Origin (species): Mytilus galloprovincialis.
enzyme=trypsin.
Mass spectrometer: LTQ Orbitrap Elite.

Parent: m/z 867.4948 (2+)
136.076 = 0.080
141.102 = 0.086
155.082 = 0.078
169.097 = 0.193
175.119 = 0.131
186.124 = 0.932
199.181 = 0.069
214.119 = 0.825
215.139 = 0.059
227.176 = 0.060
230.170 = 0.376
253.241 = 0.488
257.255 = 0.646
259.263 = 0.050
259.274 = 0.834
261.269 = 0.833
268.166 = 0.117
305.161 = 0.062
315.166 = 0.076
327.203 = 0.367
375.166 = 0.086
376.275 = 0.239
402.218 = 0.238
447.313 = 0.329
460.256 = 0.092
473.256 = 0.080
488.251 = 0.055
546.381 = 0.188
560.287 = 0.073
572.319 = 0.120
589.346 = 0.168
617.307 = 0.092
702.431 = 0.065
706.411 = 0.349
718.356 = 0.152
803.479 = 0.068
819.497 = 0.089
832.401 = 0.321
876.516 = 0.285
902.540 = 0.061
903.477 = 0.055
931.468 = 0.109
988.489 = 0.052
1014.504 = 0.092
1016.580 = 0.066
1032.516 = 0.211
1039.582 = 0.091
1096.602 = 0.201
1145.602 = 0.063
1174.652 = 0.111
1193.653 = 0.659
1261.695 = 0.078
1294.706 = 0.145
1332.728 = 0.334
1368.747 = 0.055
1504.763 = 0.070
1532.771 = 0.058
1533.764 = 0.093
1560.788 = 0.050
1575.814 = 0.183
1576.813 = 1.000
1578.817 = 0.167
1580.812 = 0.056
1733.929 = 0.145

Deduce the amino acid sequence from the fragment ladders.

Precursor m/z = 867.4948, charge = 2+, neutral mass = 1732.975 Da.

y ladder, read from the C-terminal end, beginning with water plus a proton (19.018):
y1 376.275: +357.257 = K(+229.16)
y2 447.313: +71.038 = A
y3 546.381: +99.068 = V
y4 706.411: +160.030 = C(+57.02)
y5 819.497: +113.086 = L/I
y6 876.516: +57.019 = G
y7 1039.582: +163.066 = Y
y8 1096.602: +57.020 = G
y9 1193.653: +97.051 = P
y10 1294.706: +101.053 = T
What is left from the last y ion to MH+: 439.28 = a gap of unknown composition

Reading from the N-terminal end, the b series starts at a proton (1.007):
b2 214.119: +213.112 = a gap (could be G + R, or N + V, in either order)
b3 327.203: +113.084 = L/I

Across the two ladders, b 327.203 to the complement of y 1294.706: 113.08 = L/I

So far the sequence reads [gap 213.112]LLTPGYGLC[Carbamidomethyl]VAK[TMT6plex], with masses in place of the unread parts. L = Leu or Ile.

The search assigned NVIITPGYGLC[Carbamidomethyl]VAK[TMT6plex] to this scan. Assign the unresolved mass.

NV accounts for the 213.112 gap (calc. 213.111).
Whole peptide: calculated 1732.975 Da, measured 1732.975.

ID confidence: very high
Annotated peaks: 136.076 (Y immonium), 186.124 (a2), 214.119 (b2), 230.170 (cleaved tag), 327.203 (b3), 375.166 (PGYG internal), 376.275 (y1), 447.313 (y2), 488.251 (PGYGL internal), 546.381 (y3), 706.411 (y4), 819.497 (y5), 876.516 (y6), 1039.582 (y7), 1096.602 (y8), 1193.653 (y9), 1294.706 (y10)